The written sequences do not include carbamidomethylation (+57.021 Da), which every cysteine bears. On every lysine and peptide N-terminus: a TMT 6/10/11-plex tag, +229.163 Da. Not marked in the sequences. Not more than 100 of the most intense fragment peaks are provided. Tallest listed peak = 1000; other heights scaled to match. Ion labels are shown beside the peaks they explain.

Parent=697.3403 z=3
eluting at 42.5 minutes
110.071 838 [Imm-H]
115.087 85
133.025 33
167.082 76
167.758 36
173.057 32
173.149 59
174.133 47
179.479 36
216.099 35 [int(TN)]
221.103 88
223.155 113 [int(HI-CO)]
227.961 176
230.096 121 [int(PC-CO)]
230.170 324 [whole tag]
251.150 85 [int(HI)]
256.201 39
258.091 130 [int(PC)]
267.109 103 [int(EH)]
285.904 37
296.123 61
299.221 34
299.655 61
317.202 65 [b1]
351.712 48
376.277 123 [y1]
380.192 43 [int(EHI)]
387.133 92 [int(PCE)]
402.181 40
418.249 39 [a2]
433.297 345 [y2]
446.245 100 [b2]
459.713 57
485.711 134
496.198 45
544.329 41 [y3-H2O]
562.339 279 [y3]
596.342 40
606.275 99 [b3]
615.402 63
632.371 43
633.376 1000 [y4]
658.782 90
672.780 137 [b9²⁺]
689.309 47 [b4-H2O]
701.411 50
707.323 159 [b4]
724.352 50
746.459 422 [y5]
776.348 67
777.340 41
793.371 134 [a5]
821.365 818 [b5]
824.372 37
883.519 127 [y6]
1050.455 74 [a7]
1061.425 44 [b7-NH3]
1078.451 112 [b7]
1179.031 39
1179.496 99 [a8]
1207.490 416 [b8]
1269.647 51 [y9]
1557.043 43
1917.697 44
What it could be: {"SECTNPCEHIAEGK": "99%"}
Molecular formula: C80[13C]8H142N22[15N]2O30S2 | Monoisotopic mass: 2088.9974 Da | Cleavages seen: 12 of 13 | Taxon: Drosophila melanogaster | Neutral mass: 2088.999 Da | Residues whose order the peaks leave open: P6-C7

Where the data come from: The sample was obtained from Drosophila melanogaster. Sample details: material: embryos; time: 18-24 h after egg laying; extract: anti-HA immunoprecipitation; mixed conditions: BRWD3-HA IP and Oregon-R control IP, 3 replicates each. Digestion was done with trypsin. Spectra from Orbitrap Fusion, fragmentation method HCD.